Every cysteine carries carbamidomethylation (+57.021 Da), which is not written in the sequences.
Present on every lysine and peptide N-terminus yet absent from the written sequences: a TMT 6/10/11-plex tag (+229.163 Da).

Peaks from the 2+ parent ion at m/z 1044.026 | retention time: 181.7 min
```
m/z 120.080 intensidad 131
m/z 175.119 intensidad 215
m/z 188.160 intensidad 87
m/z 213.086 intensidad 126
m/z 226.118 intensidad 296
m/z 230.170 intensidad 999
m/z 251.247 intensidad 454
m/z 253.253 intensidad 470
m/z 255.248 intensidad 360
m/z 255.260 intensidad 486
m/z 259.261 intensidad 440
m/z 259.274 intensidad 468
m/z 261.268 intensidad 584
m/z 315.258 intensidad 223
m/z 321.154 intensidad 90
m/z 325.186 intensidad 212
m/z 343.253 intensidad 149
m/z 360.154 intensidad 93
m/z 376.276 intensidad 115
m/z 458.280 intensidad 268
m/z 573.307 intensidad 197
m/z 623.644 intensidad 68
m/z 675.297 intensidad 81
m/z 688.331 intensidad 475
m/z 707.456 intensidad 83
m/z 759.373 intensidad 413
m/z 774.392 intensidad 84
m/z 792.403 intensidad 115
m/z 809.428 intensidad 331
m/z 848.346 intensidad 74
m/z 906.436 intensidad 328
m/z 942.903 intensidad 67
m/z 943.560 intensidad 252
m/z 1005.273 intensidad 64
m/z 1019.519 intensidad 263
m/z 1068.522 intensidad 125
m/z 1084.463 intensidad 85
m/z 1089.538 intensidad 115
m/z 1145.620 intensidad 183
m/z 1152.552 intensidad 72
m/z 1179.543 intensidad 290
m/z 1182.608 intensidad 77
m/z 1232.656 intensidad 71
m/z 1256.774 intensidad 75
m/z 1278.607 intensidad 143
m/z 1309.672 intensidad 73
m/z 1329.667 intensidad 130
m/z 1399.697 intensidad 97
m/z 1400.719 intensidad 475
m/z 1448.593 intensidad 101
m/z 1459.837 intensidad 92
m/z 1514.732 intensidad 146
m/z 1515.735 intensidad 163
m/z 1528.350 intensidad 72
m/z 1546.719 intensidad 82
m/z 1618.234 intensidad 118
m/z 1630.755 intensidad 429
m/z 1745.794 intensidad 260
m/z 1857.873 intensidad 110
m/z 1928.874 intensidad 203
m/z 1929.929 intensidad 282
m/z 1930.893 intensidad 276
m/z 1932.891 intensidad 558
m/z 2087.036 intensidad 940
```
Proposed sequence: IDDDAFLCVPQVFYR
Probability: 99%
Not ruled out: none found
Elemental formula: C93[13C]4H144N21[15N]O27S; Intensity explained: 42%; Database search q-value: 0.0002; Neutral mass: 2086.037 Da
Peak annotations: imm(F) at 120.08, y1 at 175.12, whole tag at 230.17, a1 at 315.26, y2-NH3 at 321.15, internal VPQ at 325.19, b1 at 343.25, b2 at 458.28, b3 at 573.31, b4 at 688.33, b5 at 759.37, y6-NH3 at 792.40, y6 at 809.43, b6 at 906.44, b7 at 1019.52, y8 at 1068.52, b8 at 1179.54, b9 at 1278.61, y11 at 1399.70, y12 at 1514.73, y12 iso1 at 1515.74, precursor at 2087.04

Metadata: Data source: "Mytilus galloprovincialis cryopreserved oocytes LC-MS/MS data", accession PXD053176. Species of origin: Mytilus galloprovincialis. Experimental condition: material: oocytes; multiplexed conditions: seawater control, DMSO 1.5 M, ethylene glycol 1.5 M, each cryoprotectant with flash freezing or monitored slow freezing; fraction: 5. Digestion enzyme: trypsin. Instrument = LTQ Orbitrap Elite.